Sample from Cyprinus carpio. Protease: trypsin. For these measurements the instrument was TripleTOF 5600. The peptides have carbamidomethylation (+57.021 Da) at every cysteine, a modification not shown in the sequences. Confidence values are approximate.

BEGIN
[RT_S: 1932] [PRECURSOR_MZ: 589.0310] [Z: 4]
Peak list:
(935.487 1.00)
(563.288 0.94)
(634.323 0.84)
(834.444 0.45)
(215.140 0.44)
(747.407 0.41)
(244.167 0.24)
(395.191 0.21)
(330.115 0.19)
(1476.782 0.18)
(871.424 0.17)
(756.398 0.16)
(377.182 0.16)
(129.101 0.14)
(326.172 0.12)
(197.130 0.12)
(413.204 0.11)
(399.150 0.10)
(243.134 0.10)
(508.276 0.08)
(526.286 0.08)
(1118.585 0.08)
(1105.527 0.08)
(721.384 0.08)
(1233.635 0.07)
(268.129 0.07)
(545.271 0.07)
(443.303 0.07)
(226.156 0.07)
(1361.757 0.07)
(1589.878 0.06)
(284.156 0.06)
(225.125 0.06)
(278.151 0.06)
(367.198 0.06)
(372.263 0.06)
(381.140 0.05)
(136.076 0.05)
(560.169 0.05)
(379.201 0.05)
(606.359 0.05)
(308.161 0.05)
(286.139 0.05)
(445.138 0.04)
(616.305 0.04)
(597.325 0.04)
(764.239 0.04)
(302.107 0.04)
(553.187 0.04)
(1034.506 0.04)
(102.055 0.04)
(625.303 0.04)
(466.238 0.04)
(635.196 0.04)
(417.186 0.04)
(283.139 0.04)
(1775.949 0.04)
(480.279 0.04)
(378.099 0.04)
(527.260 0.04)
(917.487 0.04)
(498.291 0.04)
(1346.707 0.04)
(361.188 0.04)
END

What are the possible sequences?
EAM(ox)DDGEIDGNRVTLDYAKPK - confident, 99%

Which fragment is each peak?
{"y2": 244.167, "y3": 372.263, "y4": 443.303, "y5": 606.359, "y6": 721.384, "y12": 1361.757, "y13": 1476.782, "y14": 1589.878, "y16": 1775.949, "b6": 635.196, "b7": 764.239, "y1-H2O": 129.101, "y2-H2O": 226.156, "b3-H2O": 330.115, "b4-CH4SO": 399.150, "b4-H2O": 445.138, "b5-H2O": 560.169, "a1": 102.055, "imm Y": 136.076}

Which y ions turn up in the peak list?
y2, y3, y4, y5, y6, y12, y13, y14 and y16.

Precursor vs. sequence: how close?
Taking 589.0299 as the calculated m/z, the error equals +1.9 ppm.